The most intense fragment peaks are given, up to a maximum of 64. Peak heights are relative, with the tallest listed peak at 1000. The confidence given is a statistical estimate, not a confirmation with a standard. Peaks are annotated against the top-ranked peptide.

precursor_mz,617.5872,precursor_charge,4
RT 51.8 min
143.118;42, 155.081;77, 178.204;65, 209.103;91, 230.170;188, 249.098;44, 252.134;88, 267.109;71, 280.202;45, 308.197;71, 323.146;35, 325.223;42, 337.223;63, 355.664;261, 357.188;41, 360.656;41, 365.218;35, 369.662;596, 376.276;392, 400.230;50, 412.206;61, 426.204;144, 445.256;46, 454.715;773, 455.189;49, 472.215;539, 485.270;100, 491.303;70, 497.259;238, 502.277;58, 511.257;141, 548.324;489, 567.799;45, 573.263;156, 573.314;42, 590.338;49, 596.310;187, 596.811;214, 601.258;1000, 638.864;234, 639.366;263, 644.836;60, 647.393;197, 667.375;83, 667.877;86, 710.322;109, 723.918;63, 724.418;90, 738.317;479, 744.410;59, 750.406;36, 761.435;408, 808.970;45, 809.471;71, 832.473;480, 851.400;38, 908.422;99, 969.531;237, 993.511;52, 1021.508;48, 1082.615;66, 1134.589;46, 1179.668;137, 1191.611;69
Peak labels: 376.276 y1 +K(tmt); 491.303 y2 +D; 548.324 y3 +G; 647.393 y4 +V; 761.435 y5 +N; 832.473 y6 +A; 969.531 y7 +H; 485.270 y7 2+; 1082.615 y8 +I; 1179.668 y9 +P; 590.338 y9 2+; 638.864 y10 2+ +P; 667.375 y11 2+ +G; 445.256 y11 3+; 723.918 y12 2+ +L; 808.970 y14 2+ +GI; 357.188 b3 +RAE; 472.215 b4 +D; 601.258 b5 +E; 738.317 b6 +H; 369.662 b6 2+; 851.400 b7 +L; 426.204 b7 2+; 908.422 b8 +G; 454.715 b8 2+; 1021.508 b9 +I; 511.257 b9 2+; 1134.589 b10 +L; 567.799 b10 2+; 1191.611 b11 +G; 596.310 b11 2+; 644.836 b12 2+ +P; 744.410 y5-NH3; 455.189 b4-NH3; 360.656 b6-H2O 2+; 573.263 a5; 710.322 a6; 993.511 a9; 155.081 int GP; 209.103 int HA; 249.098 int EH-H2O; 252.134 int GPP; 267.109 int EH; 308.197 int PPI; 323.146 int HAN; 365.218 int LGPP; 230.170 cleaved tag; 596.811 b11 2+ M+1; 639.366 y10 2+ M+1; 667.877 y11 2+ M+1; 724.418 y12 2+ M+1; 809.471 y14 2+ M+1
First choice: RAEDEHLGILGPPIHANVGDK(tmt)
Confidence in the match: 99%
Formula: C105[13C]4H176N31[15N]O33
Calculated mass: 2466.3182 Da
Explained intensity: 90%
Cleavages seen: 18 of 20
Protein match: Ceruloplasmin (Cp, Q61147)
Residues: 794-814
Protein's organism: Mus musculus

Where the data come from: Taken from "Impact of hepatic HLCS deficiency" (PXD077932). The sample is from Mus musculus. Sample conditions: run type: fraction series; material: liver; genotype: Hlcs floxed; time: 24 h fasted; tmt mix: eGFP-injected control and iCre-injected Hlcs liver knockout; fraction: 17. Peptides were produced with trypsin as the protease. The instrument was Orbitrap Fusion Lumos, and the fragmentation method was HCD.